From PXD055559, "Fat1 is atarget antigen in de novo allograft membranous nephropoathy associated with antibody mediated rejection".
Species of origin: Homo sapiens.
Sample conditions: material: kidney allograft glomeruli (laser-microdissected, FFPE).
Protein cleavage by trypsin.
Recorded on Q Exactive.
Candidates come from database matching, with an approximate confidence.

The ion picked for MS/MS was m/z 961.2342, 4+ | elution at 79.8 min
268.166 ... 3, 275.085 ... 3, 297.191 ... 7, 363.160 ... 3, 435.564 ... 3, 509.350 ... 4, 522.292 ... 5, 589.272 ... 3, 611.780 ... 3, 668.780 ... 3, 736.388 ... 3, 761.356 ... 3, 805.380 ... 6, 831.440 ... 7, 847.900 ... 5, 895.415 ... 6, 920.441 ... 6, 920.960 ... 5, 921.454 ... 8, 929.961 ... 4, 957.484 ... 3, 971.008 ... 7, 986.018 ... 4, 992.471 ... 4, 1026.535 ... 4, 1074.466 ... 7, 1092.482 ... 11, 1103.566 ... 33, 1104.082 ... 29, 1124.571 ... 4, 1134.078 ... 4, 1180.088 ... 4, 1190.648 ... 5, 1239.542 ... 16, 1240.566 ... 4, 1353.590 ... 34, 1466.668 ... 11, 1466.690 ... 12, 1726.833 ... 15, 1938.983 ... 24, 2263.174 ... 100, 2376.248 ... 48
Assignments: 522.292 y4 | 1726.833 y14 | 1938.983 y16 | 1026.535 y17^2 | 1103.566 y19^2 | 2263.174 y20 | 2376.248 y21 | 1092.482 b10 | 1239.542 b11 | 1353.590 b12 | 1466.668 b13 | 1074.466 b10-H2O | 668.780 b12-NH3^2 | 268.166 int IGP
Possible identities:
1. DPNPMHIDATFNIIGPGIVLSNPDRPC(cam)HQIDLFK, 0.90
Modified residues: carbamidomethylation on C27
Monoisotopic mass: 3840.9080 Da
Bond coverage: 10 of 33
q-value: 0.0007
Protein: Glycine amidinotransferase, mitochondrial (GATM, P50440)
Measured neutral mass: 3840.908 Da
Residues the ladder does not order: D1-T10, P16-G17, V19-L20, S21-I30, D31-K34